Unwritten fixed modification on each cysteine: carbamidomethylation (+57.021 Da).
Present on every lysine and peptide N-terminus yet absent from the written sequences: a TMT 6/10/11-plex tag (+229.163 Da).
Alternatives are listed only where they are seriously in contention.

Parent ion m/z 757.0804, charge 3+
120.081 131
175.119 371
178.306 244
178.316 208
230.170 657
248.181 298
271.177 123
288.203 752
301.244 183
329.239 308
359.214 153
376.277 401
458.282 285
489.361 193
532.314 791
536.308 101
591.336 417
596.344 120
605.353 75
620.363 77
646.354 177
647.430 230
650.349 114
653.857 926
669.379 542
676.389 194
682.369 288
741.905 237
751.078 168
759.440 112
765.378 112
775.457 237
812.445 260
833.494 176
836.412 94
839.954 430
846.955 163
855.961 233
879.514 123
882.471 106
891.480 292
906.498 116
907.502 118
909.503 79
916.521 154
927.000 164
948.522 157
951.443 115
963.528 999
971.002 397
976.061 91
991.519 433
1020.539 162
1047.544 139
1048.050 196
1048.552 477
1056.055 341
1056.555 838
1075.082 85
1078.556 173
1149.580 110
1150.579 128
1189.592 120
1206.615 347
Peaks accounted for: 175.119 y1 +R; 288.203 y2 +L; 646.354 y6; 759.440 y7 +I; 906.498 y8 +F; 963.528 y9 +G; 1078.556 y10 +N[Deamidated]; 1206.615 y11 +Q; 839.954 y13(2+) +KD; 971.002 y15(2+) +FD; 329.239 b1 +V; 591.336 b3 +FD; 532.314 b5(2+) +KD; 596.344 b6(2+) +Q; 653.857 b7(2+) +N[Deamidated]; 682.369 b8(2+) +G; 812.445 b10(2+) +FI; 855.961 b11(2+) +S; 891.480 b12(2+) +A; 927.000 b13(2+) +A; 991.519 b14(2+) +E; 271.177 y2-NH3; 1189.592 y11-NH3; 846.955 b11-H2O(2+); 882.471 b12-H2O(2+); 301.244 a1; 751.078 p-H2O(3+); 620.363 internal-FDK; 120.081 F immonium; 230.170 whole tag; 907.502 y8 13C
Putative peptide: VFDKDQN[Deamidated]GFISAAELR [0.99]
PTMs: deamidation on N7
Monoisotopic mass: 2268.2156 Da
Precursor mass error: +1.7 ppm
Bonds covered: 13 of 15
Measured neutral mass: 2268.219 Da
Residues whose order the peaks leave open: F2-D3, K4-D5

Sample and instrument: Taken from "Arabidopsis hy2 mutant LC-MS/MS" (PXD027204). Species of origin: Arabidopsis thaliana. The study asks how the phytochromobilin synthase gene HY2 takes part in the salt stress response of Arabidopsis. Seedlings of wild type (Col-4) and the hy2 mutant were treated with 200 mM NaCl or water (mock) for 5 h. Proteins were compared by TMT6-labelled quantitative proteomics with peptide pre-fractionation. Experimental condition: strain: Col-4; material: seedlings; genotype: wild type; medium: half-strength Murashige and Skoog, 1% sucrose, agar; fraction: 5. Protease for the digest: trypsin. The instrument in this experiment was Orbitrap Fusion Lumos; ions were fragmented by HCD.